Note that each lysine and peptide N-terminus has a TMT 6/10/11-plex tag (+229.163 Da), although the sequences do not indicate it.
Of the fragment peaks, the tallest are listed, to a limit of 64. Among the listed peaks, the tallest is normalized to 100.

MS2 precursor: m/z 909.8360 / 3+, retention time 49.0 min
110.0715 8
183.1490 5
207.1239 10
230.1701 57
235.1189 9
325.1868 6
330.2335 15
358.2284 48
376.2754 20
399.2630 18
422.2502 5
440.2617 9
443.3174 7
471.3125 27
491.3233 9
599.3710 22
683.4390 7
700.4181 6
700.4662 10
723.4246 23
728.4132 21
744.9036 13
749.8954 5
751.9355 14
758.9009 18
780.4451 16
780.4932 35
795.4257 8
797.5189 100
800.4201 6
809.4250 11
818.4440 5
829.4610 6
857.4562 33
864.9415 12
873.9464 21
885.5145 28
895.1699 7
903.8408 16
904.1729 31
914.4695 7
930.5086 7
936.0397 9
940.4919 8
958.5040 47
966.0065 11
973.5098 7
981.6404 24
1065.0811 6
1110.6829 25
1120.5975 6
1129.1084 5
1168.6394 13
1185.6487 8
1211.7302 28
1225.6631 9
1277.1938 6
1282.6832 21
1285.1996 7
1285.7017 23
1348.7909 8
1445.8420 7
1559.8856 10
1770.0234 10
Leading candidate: QLQEETPLGGPHTEALPPARK
Certainty: high
Other candidates: none found
Formula: C115[13C]8H201N31[15N]2O36
Calculated monoisotopic mass: 2726.5121 Da
Intensity explained: 91%
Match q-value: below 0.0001
Species: Equus caballus
Identified fragments:
110.0715 8 [imm(H)]
183.1490 5 [n/a]
207.1239 10 [int PH-CO]
230.1701 57 [intact tag]
235.1189 9 [int PH]
325.1868 6 [int PLGG]
330.2335 15 [a1]
358.2284 48 [b1]
376.2754 20 [y1]
399.2630 18 [y5++]
422.2502 5 [int PPAR]
440.2617 9 [n/a]
443.3174 7 [a2]
471.3125 27 [b2]
491.3233 9 [y7++]
599.3710 22 [b3]
683.4390 7 [y4-NH3]
700.4181 6 [a4]
700.4662 10 [y4]
723.4246 23 [y11++]
728.4132 21 [b4]
744.9036 13 [n/a]
749.8954 5 [b12-H2O++]
751.9355 14 [y12++]
758.9009 18 [b12++]
780.4451 16 [y13++]
780.4932 35 [y5-NH3]
795.4257 8 [n/a]
797.5189 100 [y5]
800.4201 6 [b13-H2O++]
809.4250 11 [b13++]
818.4440 5 [n/a]
829.4610 6 [a5]
857.4562 33 [b5]
864.9415 12 [b14-H2O++]
873.9464 21 [b14++]
885.5145 28 [y15++]
895.1699 7 [n/a]
903.8408 16 [precursor-H2O+++]
904.1729 31 [precursor-NH3+++]
914.4695 7 [n/a]
930.5086 7 [a6]
936.0397 9 [y16++]
940.4919 8 [b6-H2O]
958.5040 47 [b6]
966.0065 11 [b16++]
973.5098 7 [n/a]
981.6404 24 [y7]
1065.0811 6 [y18++]
1110.6829 25 [y8]
1120.5975 6 [y19-NH3++]
1129.1084 5 [y19++]
1168.6394 13 [b8]
1185.6487 8 [y20++]
1211.7302 28 [y9]
1225.6631 9 [b9]
1277.1938 6 [n/a]
1282.6832 21 [b10]
1285.1996 7 [n/a]
1285.7017 23 [n/a]
1348.7909 8 [y10]
1445.8420 7 [y11]
1559.8856 10 [y13]
1770.0234 10 [y15]

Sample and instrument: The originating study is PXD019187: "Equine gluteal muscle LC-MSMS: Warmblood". Sample: Equus caballus. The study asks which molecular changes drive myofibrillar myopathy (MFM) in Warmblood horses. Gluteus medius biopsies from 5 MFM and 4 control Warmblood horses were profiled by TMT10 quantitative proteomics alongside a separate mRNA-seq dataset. The peptides come from proteins digested with trypsin. Mass spectrometer used: Q Exactive HF.